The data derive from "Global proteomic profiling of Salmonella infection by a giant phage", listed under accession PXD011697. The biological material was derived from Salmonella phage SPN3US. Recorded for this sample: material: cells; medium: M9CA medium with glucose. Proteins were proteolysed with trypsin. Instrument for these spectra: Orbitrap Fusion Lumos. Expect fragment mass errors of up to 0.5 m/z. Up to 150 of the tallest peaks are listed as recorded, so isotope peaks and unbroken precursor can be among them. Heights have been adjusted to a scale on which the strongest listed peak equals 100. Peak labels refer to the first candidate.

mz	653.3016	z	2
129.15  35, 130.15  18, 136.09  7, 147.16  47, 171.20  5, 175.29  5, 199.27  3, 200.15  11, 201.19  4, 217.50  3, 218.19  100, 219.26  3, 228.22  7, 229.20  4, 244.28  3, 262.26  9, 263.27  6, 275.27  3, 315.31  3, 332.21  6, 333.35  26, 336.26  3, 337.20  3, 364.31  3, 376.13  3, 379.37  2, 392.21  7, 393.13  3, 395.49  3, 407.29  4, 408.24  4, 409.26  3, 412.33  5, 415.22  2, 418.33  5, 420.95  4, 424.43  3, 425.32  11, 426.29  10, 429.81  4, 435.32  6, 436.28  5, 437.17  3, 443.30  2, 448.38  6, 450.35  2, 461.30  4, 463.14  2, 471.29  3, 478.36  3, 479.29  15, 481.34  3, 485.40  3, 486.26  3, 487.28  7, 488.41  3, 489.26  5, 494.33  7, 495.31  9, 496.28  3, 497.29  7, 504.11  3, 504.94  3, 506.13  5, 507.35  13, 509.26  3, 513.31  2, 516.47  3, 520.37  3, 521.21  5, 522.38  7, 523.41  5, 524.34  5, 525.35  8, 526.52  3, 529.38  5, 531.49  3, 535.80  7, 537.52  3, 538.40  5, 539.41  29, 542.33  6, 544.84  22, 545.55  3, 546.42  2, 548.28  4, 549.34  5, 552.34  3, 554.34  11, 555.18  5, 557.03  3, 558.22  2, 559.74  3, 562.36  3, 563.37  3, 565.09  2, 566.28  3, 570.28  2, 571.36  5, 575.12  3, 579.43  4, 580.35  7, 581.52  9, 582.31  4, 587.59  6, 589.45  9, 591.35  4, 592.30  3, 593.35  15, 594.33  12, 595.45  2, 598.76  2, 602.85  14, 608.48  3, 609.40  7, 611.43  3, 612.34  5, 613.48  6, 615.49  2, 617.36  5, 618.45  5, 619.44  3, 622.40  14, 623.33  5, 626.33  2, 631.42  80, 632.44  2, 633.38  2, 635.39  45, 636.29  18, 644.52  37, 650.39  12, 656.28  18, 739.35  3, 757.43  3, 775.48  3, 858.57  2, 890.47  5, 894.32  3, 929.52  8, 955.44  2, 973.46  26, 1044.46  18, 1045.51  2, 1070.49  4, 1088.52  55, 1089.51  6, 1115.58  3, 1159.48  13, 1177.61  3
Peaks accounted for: 129.15 y1-H2O, 147.16 y1, 171.20 a2, 200.15 y2-H2O, 218.19 y2, 228.22 a3, 333.35 y3, 412.33 b4, 513.31 a5, 544.84 b10++, 549.34 y5, 554.34 y10++, 602.85 y11++, 644.52 precursor-H2O++, 650.39 y6, 656.28 b6, 739.35 b7-H2O, 757.43 b7, 955.44 b9-H2O, 973.46 b9, 1070.49 b10-H2O, 1088.52 b10, 1159.48 b11
Best candidate: TPGREDTTDDAK - near certain
Elemental formula: C51H84N16O24
Calculated mass: 1304.5844 Da
Precursor error: +3.2 ppm
Backbone bonds with an ion: 8 of 11
Neutral mass: 1304.589 Da
Order taken from the database: G3-R4, E5-D6, T8-D9